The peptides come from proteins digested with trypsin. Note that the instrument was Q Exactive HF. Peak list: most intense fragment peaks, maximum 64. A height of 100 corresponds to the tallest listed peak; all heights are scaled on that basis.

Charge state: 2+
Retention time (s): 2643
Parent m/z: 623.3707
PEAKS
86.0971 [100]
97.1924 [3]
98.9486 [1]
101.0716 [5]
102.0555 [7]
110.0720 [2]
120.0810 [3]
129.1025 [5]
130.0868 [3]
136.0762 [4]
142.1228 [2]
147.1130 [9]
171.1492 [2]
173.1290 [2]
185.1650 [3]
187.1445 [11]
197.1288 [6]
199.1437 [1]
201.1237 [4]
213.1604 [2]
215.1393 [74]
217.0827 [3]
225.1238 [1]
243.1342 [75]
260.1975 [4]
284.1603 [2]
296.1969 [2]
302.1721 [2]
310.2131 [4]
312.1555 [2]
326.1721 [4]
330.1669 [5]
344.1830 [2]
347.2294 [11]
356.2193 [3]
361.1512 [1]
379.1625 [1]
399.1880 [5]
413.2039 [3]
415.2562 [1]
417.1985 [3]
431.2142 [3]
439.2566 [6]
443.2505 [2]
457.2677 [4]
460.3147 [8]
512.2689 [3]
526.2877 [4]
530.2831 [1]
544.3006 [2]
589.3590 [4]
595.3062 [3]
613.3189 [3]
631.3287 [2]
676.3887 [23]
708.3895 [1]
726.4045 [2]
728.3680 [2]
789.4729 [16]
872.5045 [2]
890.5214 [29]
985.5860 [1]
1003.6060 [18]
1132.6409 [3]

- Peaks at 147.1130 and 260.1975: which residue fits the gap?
  The gap comes to 113.0845. The residue that fits is leucine or isoleucine (L/I), residue mass 113.0841.

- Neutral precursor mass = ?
  The m/z less the proton mass (1.00728), all multiplied by 2, is 1244.727 Da.

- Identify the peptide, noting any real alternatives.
  EITLLSSELLK
Match confidence: secure
Runners-up: none found

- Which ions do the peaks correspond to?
  86.0971 [imm L/I]; 102.0555 [a1]; 129.1025 [y1-H2O]; 130.0868 [y1-NH3]; 147.1130 [y1]; 173.1290 [int LS-CO]; 201.1237 [int LS]; 215.1393 [a2]; 217.0827 [int SE]; 225.1238 [b2-H2O]; 243.1342 [b2]; 260.1975 [y2]; 312.1555 [int SEL-H2O]; 326.1721 [b3-H2O]; 330.1669 [int SEL]; 344.1830 [b3]; 356.2193 [int ELL]; 415.2562 [int TLLS]; 417.1985 [int LSSE]; 439.2566 [b4-H2O]; 443.2505 [int SELL]; 457.2677 [b4]; 589.3590 [y5]; 676.3887 [y6]; 726.4045 [b7-H2O]; 789.4729 [y7]; 985.5860 [y9-H2O]; 1003.6060 [y9]

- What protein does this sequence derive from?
  FH2 domain-containing protein (HERILL_LOCUS3040, A0A7R8UFY2, Hermetia illucens), residues 1619 to 1629.

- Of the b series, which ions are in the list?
  b2, b3 and b4.

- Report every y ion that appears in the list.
  y1, y2, y5, y6, y7 and y9.